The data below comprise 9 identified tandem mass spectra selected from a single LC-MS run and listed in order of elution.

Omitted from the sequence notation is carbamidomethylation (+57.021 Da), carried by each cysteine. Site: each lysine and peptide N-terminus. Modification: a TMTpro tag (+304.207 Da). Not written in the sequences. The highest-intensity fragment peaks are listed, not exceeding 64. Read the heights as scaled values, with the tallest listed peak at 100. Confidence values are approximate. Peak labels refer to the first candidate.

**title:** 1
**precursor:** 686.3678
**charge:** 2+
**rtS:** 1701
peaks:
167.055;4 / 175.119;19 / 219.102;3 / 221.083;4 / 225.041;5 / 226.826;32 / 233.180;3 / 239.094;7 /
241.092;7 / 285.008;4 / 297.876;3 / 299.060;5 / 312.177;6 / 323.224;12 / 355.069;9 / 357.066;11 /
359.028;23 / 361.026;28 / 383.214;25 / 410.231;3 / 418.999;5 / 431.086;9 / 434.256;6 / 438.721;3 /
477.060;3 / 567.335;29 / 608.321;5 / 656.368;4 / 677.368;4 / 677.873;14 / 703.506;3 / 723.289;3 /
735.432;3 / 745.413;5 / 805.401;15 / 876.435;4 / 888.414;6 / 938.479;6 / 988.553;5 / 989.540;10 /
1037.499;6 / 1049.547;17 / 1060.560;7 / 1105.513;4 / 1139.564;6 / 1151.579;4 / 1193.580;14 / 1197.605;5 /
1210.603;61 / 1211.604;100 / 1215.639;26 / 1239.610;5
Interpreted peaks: y_5 (567.335), y_3 (383.214), y_1 (175.119), b_4 (805.401), b_7 (1060.560), y_8 (938.479), y_2 (312.177), b_1 (434.256), b_8 (1197.605), b_5 (876.435), precursor-H2O^2 (677.368)
ID: EQQDALAHR
Certainty: 99%
Molecular formula: C51[13C]7H95N17[15N]2O19

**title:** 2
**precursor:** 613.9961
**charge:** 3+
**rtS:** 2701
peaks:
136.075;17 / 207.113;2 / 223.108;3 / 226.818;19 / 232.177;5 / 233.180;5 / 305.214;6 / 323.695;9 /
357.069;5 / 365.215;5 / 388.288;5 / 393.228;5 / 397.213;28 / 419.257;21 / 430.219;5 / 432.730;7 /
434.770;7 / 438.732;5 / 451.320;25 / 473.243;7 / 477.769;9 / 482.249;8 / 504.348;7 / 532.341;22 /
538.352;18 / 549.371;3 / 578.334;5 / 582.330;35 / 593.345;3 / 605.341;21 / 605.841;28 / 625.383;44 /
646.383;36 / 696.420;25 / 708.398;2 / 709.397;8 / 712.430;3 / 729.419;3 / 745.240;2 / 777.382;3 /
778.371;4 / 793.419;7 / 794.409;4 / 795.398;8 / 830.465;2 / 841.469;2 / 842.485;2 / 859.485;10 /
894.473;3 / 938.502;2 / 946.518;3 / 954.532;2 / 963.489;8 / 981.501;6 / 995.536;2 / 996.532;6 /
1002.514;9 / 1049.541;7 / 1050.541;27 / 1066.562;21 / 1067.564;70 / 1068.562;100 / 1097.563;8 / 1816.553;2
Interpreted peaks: y_3 (625.383), b_3 (646.383), y_4 (696.420), y_1 (451.320), b_2 (532.341), b_1 (419.257), y_2 (538.352), imm Y (136.075), y_5 (859.485), b_6-H2O (963.489), a_2 (504.348), b_4 (793.419), intact tag (305.214), b_6 (981.501), b_4-CH4SO (729.419), y_6 (946.518), b_5 (894.473), y_5-H2O (841.469), b_5-CH4SO (830.465)
ID: NINM[Oxidation]TSYASSK
Certainty: 99%
Molecular formula: C66[13C]14H132N16[15N]4O26S

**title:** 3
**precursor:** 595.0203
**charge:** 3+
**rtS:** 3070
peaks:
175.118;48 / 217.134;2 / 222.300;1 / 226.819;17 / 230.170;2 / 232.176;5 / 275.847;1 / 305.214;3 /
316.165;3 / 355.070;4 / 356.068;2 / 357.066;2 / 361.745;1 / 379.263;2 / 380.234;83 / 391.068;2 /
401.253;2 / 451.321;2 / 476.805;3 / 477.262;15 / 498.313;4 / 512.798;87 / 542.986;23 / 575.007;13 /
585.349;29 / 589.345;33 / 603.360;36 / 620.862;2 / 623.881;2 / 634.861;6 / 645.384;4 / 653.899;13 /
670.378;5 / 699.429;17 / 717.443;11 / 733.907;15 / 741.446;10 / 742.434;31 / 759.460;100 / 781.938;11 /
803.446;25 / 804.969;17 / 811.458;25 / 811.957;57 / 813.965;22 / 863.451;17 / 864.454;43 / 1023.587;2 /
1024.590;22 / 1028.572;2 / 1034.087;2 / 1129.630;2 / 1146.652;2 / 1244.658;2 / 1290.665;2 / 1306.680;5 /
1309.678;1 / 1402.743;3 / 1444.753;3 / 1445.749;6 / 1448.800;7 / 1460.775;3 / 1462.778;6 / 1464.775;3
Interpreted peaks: y_6 (759.460), b_4^2 (512.798), y_6^2 (380.234), y_1 (175.118), precursor-NH3^3 (589.345), y_6-NH3 (742.434), internal PFALR (585.349), b_4 (1024.590), b_9^2 (804.969), b_2 (477.262), y_8^2 (653.899), b_6^2 (634.861), b_7^2 (670.378), y_5-NH3 (645.384), y_4-NH3 (498.313), internal PFA (316.165), intact tag (305.214)
ID: GDKDPFALRR
Certainty: 99%
Molecular formula: C67[13C]14H133N19[15N]4O21

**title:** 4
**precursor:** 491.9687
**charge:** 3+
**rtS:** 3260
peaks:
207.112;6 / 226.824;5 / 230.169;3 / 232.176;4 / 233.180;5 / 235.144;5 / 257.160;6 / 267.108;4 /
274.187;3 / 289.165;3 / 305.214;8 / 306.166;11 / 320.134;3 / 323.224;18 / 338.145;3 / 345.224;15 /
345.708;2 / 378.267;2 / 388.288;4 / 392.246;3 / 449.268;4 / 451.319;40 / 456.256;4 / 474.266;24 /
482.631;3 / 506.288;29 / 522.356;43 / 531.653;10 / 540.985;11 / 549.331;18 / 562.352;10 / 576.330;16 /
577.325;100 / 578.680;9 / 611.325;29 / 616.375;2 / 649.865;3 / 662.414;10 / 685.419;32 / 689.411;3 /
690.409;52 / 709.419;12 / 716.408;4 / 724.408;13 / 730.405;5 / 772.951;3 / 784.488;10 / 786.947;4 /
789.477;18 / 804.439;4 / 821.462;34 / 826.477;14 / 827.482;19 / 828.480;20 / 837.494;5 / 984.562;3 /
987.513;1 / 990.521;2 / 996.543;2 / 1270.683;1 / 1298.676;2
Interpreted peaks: b_3 (577.325), b_4 (690.409), y_2 (522.356), y_1 (451.319), y_3 (685.419), b_2 (506.288), b_5 (789.477), a_3 (549.331), y_4 (784.488), a_4 (662.414), intact tag (305.214), b_1 (392.246)
ID: SNAIVYAK
Certainty: 99%
Molecular formula: C55[13C]14H114N12[15N]4O18

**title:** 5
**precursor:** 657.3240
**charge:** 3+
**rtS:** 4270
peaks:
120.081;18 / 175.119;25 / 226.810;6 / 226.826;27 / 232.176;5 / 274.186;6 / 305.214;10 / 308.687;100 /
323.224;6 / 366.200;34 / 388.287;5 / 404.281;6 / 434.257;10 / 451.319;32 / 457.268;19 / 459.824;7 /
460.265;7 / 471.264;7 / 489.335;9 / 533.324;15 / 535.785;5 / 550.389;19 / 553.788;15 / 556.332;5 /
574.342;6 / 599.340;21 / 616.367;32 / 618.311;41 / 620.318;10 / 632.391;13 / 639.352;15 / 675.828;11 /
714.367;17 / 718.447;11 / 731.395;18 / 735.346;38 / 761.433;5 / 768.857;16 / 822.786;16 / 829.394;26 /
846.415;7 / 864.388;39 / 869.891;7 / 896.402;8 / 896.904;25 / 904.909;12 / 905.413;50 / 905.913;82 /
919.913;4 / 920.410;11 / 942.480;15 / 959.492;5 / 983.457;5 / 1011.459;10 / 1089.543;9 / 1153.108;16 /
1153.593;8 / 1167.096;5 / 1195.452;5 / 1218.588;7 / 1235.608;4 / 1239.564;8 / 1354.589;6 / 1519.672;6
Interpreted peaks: y_4^2 (308.687), y_9^2 (618.311), b_5 (864.388), b_4 (735.346), y_5^2 (366.200), y_4 (616.367), y_6-NH3 (829.394), y_1 (175.119), y_4-NH3 (599.340), y_5 (731.395), imm F (120.081), y_5-NH3 (714.367), y_12^2 (768.857), y_7-NH3 (942.480), y_8^2 (553.788), y_10^2 (675.828), b_6 (1011.459), b_3 (620.318), b_1 (434.257), intact tag (305.214), y_8-NH3 (1089.543), b_8 (1239.564), y_6 (846.415), y_9-NH3 (1218.588), y_2 (274.186), b_9 (1354.589), y_12-NH3 (1519.672), y_7 (959.492), a_6 (983.457), y_9 (1235.608)
ID: EGEDEFLDDWRVR
Certainty: 99%
Molecular formula: C80[13C]7H129N21[15N]2O29

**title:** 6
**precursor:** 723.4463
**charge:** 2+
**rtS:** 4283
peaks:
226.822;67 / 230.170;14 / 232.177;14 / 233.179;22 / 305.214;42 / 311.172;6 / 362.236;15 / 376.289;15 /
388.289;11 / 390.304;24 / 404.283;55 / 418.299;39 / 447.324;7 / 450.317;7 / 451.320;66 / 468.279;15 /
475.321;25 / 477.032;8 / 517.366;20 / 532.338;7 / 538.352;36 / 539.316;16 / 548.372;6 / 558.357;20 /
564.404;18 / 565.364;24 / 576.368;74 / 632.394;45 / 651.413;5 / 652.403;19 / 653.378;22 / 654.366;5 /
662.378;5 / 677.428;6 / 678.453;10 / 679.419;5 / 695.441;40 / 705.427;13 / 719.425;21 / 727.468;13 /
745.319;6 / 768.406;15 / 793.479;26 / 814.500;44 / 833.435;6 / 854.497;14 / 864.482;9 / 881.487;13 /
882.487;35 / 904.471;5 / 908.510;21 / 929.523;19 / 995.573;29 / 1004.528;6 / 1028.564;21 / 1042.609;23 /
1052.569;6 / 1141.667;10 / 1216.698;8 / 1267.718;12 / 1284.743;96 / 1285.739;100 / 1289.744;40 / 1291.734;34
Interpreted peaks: y_1 (451.320), b_1 (404.283), b_3 (632.394), y_4 (814.500), intact tag (305.214), b_5 (882.487), b_6 (995.573), y_6 (1042.609), b_4 (719.425), b_2 (517.366), y_5 (929.523), y_2 (564.404), a_1 (376.289), a_5 (854.497), y_3 (727.468), b_5-H2O (864.482)
ID: VLDSYIK
Certainty: 99%
Molecular formula: C55[13C]14H114N10[15N]4O18

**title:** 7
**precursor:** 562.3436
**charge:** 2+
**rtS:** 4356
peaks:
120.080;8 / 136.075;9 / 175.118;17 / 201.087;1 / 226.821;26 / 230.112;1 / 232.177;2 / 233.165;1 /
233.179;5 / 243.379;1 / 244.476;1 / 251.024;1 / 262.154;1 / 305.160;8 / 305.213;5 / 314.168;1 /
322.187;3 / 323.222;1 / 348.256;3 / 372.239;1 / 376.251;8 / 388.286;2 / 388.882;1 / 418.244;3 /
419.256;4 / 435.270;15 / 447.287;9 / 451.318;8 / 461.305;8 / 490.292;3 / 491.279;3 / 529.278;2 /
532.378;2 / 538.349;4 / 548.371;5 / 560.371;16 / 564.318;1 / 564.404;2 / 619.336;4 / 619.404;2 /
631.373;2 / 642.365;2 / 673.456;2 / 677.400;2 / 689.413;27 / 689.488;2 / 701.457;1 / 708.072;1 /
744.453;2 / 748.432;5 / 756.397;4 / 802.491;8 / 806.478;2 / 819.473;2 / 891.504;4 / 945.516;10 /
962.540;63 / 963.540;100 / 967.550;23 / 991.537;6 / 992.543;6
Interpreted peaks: b_4 (689.413), y_1 (175.118), b_3 (560.371), y_3 (435.270), b_2 (447.287), imm F (120.080), b_1 (376.251), b_5 (802.491), y_2-NH3 (305.160), intact tag (305.213), y_6 (748.432), a_1 (348.256), y_2 (322.187), y_3-NH3 (418.244), a_3 (532.378), y_5 (677.400), y_4 (564.318), internal AIE (314.168)
ID: AAIELFR
Certainty: 98%
Molecular formula: C46[13C]7H87N11[15N]2O13

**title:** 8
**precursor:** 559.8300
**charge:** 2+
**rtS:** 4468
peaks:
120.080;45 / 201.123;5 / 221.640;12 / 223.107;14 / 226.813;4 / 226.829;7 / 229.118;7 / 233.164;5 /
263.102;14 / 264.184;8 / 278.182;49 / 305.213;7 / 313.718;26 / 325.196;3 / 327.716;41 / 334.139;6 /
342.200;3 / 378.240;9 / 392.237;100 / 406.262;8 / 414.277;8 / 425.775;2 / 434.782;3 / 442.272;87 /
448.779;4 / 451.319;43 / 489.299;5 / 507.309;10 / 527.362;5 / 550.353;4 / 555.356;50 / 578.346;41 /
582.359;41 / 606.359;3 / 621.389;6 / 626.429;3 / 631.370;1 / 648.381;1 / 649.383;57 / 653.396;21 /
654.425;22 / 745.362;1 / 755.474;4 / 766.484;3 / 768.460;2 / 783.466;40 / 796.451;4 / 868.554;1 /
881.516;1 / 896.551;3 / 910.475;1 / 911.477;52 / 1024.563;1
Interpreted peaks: b_4^2 (392.237), b_1 (442.272), b_2 (555.356), imm F (120.080), b_4 (783.466), b_3 (654.425), y_2 (223.107), a_1 (414.277), intact tag (305.213), internal VE (229.118), internal VE-CO (201.123), a_2 (527.362), a_4 (755.474), b_5^2 (448.779), b_5 (896.551), internal LVE (342.200), a_3 (626.429), a_5 (868.554)
ID: HLVEIFG
Certainty: 85%
Molecular formula: C47[13C]7H84N10[15N]2O13

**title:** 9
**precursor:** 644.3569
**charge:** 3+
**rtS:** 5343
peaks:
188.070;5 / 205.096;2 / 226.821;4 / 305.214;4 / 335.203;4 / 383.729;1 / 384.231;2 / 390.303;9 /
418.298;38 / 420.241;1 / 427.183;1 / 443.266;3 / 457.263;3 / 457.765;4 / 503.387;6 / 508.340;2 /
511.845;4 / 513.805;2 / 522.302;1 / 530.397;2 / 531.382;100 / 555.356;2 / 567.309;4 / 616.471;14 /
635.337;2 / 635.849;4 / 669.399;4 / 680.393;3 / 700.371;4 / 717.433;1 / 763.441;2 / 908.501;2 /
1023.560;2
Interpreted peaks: intact tag (305.214), b_2 (567.309), b_3 (680.393), y_8 (1023.560), b_5 (908.501), y_6 (763.441), b_1 (420.241), y_4 (522.302)
ID: DFIIDPYQIYLAR
Certainty: 90%
Molecular formula: C86[13C]7H140N18[15N]2O24

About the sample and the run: Enzyme used for proteolysis: trypsin. Measured on Orbitrap Fusion Lumos.